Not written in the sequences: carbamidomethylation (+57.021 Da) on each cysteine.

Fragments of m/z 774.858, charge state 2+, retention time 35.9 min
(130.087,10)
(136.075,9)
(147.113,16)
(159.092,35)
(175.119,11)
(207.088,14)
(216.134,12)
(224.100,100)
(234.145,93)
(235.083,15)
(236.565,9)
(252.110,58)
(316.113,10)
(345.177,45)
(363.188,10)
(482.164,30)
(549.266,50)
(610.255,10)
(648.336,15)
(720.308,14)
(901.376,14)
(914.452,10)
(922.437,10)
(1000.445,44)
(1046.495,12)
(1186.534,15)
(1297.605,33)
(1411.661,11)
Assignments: 147.113 [y(1)]; 234.145 [y(2)]; 363.188 [y(3)]; 549.266 [y(4)]; 648.336 [y(5)]; 1297.605 [y(10)]; 1411.661 [y(11)]; 252.110 [b(2)]; 482.164 [b(4)]; 610.255 [b(5)]; 901.376 [b(7)]; 1000.445 [b(8)]; 1186.534 [b(9)]; 130.087 [y(1)-NH3]; 216.134 [y(2)-H2O]; 345.177 [y(3)-H2O]; 922.437 [y(7)-NH3]; 235.083 [b(2)-NH3]; 720.308 [b(6)-H2O]; 136.075 [Y immonium]; 159.092 [W immonium]
Potential peptides:
  HNDDKQYVWESK, 0.99
Modified residues: none
Elemental formula: C68H97N19O23
Theoretical neutral mass: 1547.7005 Da
Cleavages seen: 9 of 11
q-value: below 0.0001
Source protein: Endoplasmin homolog (KK1_039948, A0A151R836)
Residues: 216-227
Taxon: Cajanus cajan
Order not shown by the fragments: Q6-Y7

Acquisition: The sample was taken from Cajanus cajan. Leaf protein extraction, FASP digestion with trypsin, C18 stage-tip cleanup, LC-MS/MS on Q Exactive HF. Sample conditions: material: leaf. The protein sample was treated with trypsin for digestion. The mass spectrometer was Q Exactive HF.